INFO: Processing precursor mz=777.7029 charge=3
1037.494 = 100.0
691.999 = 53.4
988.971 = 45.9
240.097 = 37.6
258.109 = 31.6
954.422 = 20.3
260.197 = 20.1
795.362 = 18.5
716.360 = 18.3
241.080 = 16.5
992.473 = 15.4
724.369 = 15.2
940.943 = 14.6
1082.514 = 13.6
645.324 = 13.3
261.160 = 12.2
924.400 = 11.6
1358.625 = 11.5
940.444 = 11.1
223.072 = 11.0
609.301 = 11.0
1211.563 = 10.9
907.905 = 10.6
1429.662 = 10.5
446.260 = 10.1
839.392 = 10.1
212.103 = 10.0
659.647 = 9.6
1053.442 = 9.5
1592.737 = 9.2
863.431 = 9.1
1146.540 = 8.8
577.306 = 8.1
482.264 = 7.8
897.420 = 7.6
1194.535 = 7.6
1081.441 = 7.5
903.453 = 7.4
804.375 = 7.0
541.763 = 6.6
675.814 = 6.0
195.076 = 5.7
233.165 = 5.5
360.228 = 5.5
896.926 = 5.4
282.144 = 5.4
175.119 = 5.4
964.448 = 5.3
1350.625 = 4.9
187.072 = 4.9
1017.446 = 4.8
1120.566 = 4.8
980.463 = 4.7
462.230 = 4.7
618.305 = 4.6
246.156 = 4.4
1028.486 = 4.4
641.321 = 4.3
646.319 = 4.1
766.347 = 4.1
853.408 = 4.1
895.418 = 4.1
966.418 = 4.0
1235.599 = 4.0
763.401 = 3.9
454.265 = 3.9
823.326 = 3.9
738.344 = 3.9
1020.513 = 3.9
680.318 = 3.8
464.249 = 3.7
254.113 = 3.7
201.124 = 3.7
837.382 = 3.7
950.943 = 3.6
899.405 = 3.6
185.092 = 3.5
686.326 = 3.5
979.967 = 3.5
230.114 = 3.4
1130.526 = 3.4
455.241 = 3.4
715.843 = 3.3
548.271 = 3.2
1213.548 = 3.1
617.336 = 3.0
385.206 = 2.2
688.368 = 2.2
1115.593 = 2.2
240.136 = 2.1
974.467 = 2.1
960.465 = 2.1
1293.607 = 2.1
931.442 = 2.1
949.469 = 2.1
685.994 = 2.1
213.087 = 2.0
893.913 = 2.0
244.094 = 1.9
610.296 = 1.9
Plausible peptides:
* EQPPSSLYAFEKDDFMGEIK (99%)
Mods: none
Precursor mass error: +3.9 ppm
Matched intensity: 65%
Observed mass: 2330.087 Da
Residues the ladder does not order: E1-Q2, G17-E18, I19-K20
Assignments: {"185.092": "int. PS", "187.072": "int. GE", "201.124": "int. SL", "230.114": "a2", "240.097": "b2-18", "241.080": "b2-17", "258.109": "b2", "260.197": "y2", "282.144": "int. PPS", "385.206": "int. PSSL", "446.260": "y4", "482.264": "int. PPSSL", "541.763": "y9^2", "548.271": "int. PSSLY", "577.306": "y5", "645.324": "int. PPSSLY", "659.647": "y17^3", "691.999": "y18^3", "724.369": "y6", "738.344": "b13-17^2", "795.362": "b14-18^2", "804.375": "b14^2", "839.392": "y7", "853.408": "y14^2", "896.926": "y15^2", "897.420": "y15^2 iso1", "931.442": "y16-18^2", "940.444": "y16^2", "940.943": "y16^2 iso1", "954.422": "y8", "979.967": "y17-18^2", "980.463": "y17-17^2", "988.971": "y17^2", "1028.486": "y18-18^2", "1037.494": "y18^2", "1082.514": "y9", "1194.535": "y10-17", "1211.563": "y10", "1358.625": "y11", "1429.662": "y12", "1592.737": "y13"}

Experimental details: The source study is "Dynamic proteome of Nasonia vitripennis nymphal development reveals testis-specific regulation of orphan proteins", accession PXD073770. Organism of origin: Nasonia vitripennis. Digestion: trypsin. The mass spectrometer was Q Exactive HF.